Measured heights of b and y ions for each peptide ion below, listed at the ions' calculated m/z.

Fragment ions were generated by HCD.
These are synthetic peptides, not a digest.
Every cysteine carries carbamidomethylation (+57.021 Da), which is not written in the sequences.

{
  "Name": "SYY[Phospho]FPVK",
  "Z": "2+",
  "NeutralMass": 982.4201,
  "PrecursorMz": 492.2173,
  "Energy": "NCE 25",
  "Mz": [147.113,246.181,251.103,343.234,448.701,490.302,494.132,641.201,733.332,738.253,837.322,896.395],
  "RelativeIntensity": [7.0,1.0,15.0,14.0,16.0,15.0,10.0,4.0,100.0,2.0,1.0,8.0],
  "annotation": ["y1","y2","b2","y3","y6++","y4","b3","b4","y5","b5","b6","y6"]
}

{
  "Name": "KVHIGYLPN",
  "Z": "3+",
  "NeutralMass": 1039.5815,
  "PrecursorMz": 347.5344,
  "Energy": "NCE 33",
  "Mz": [133.061,228.171,230.114,239.660,268.171,349.703,365.230,406.245,478.314,535.335,698.398,811.482],
  "RelativeIntensity": [100.0,5.7,71.4,5.7,34.3,77.1,37.1,17.1,17.1,45.7,88.6,5.7],
  "annotation": ["y1","b2","y2","b4++","b5++","b6++","b3","b7++","b4","b5","b6","b7"]
}

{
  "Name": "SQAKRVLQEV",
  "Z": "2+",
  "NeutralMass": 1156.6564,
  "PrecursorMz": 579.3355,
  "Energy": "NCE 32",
  "Mz": [118.086,216.098,247.129,287.135,375.187,392.245,456.275,471.790,520.796,535.819,571.331,670.399,743.441,783.484,871.536,911.542,942.573,1040.585],
  "RelativeIntensity": [14.3,85.7,5.7,17.1,8.6,5.7,25.7,14.3,40.0,2.9,28.6,14.3,25.7,45.7,34.3,37.1,100.0,11.4],
  "annotation": ["y1","b2","y2","b3","y3","b7++","b8++","y8++","b9++","y9++","b5","b6","y6","b7","y7","b8","y8","b9"]
}

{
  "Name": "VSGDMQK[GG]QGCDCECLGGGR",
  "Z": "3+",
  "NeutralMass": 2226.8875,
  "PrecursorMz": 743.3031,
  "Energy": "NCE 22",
  "Mz": [175.119,187.108,232.140,289.162,346.183,359.156,454.689,459.267,490.197,494.729,512.203,592.218,603.255,618.255,619.298,620.729,660.769,684.758,740.784,748.341,805.306,805.827,860.393,869.856,885.321,908.371,935.377,941.863,988.452,992.890,1021.401,1023.398,1045.473,1064.917,1183.429,1240.450,1368.509],
  "RelativeIntensity": [1.0,28.0,3.0,8.0,40.0,15.0,7.0,20.0,10.0,4.0,6.0,11.0,4.0,18.0,29.0,37.0,9.0,30.0,4.0,19.0,7.0,63.0,16.0,27.0,6.0,19.0,28.0,6.0,17.0,13.0,100.0,21.0,4.0,77.0,6.0,23.0,2.0],
  "annotation": ["y1","b2","y2","y3","y4","b4","y8++","y5","b5","b8++","y9++","y10++","b10++","b6","y6","y11++","b11++","y12++","b12++","y7","b13++","y13++","b7","y14++","b14++","y8","y15++","b15++","b8","y16++","y17++","y9","b9","y18++","y10","y11","y12"]
}

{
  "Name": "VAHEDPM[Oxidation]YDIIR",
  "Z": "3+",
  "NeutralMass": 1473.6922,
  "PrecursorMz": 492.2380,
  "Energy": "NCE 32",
  "Mz": [171.113,175.119,276.624,288.203,308.172,325.151,340.192,398.668,401.287,437.214,462.236,480.200,516.314,537.714,552.241,649.294,652.801,679.377,796.329,826.413,923.466,1074.420],
  "RelativeIntensity": [5.0,24.0,9.0,17.0,14.0,23.0,2.0,7.0,56.0,9.0,32.0,2.0,71.0,1.0,81.0,37.0,2.0,100.0,22.0,12.0,1.0,2.0],
  "annotation": ["b2","y1","b5++","y2","b3","b6++","y5++","b7++","y3","b4","y7++","b8++","y4","b9++","b5","b6","y10++","y5","b7","y6","y7","b9"]
}

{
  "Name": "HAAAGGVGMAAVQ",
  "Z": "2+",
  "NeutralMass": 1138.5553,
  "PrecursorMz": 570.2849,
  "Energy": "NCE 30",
  "Mz": [147.076,209.103,246.145,280.140,282.648,311.159,317.182,351.178,376.679,388.219,408.199,412.198,447.716,465.220,497.250,564.289,576.281,621.310,752.351,823.388,894.425,993.493],
  "RelativeIntensity": [100.0,3.0,44.0,2.0,1.0,9.0,4.0,4.0,46.0,3.0,2.0,85.0,17.0,3.0,1.0,14.0,1.0,32.0,31.0,33.0,86.0,37.0],
  "annotation": ["y1","b2","y2","b3","b7++","b8++","y3","b4","b9++","y4","b5","b10++","b11++","b6","b12++","b7","y6","b8","b9","b10","b11","b12"]
}

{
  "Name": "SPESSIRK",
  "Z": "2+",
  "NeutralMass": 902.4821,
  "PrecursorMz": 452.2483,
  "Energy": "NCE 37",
  "Mz": [147.113,185.092,303.214,314.135,408.732,416.298,503.330,590.362,719.405,816.457],
  "RelativeIntensity": [42.0,37.0,5.0,11.0,40.0,8.0,13.0,100.0,87.0,8.0],
  "annotation": ["y1","b2","y2","b3","y7++","y3","y4","y5","y6","y7"]
}

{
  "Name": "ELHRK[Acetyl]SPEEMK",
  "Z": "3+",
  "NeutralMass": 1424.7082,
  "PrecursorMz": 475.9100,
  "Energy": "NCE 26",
  "Mz": [147.113,243.134,278.153,317.149,380.193,397.219,407.196,510.267,523.769,574.788,592.298,633.291,640.309,648.840,793.432],
  "RelativeIntensity": [60.0,7.0,69.0,7.0,14.0,17.0,6.0,18.0,38.0,59.0,100.0,45.0,21.0,14.0,8.0],
  "annotation": ["y1","b2","y2","y5++","b3","b6++","y3","b8++","y8++","b9++","y9++","y5","b10++","y10++","b6"]
}

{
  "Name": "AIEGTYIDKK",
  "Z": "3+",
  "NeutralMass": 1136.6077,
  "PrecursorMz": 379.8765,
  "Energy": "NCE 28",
  "Mz": [138.108,147.113,185.128,252.163,275.208,314.171,333.695,384.219,390.235,412.729,472.240,477.251,503.319,533.793,666.382,767.430,824.451,953.494],
  "RelativeIntensity": [2.0,44.4,34.4,2.0,100.0,2.0,16.2,10.1,71.7,17.2,3.0,20.2,73.7,5.1,49.5,13.1,27.3,6.1],
  "annotation": ["y2++","y1","b2","y4++","y2","b3","y5++","y6++","y3","y7++","b5","y8++","y4","y9++","y5","y6","y7","y8"]
}

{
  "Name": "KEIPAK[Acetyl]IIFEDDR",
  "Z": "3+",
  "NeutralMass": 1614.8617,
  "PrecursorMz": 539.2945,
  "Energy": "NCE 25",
  "Mz": [175.119,290.146,341.146,355.216,371.229,397.688,405.173,411.758,454.230,468.300,534.215,623.327,681.284,709.424,794.368,822.508,907.452,935.592],
  "RelativeIntensity": [3.0,10.0,10.0,49.0,9.0,9.0,9.0,17.0,2.0,7.0,23.0,6.0,100.0,46.0,48.0,54.0,20.0,12.0],
  "annotation": ["y1","y2","y5++","b6++","b3","y6++","y3","b7++","y7++","b8++","y4","y10++","y5","b6","y6","b7","y7","b8"]
}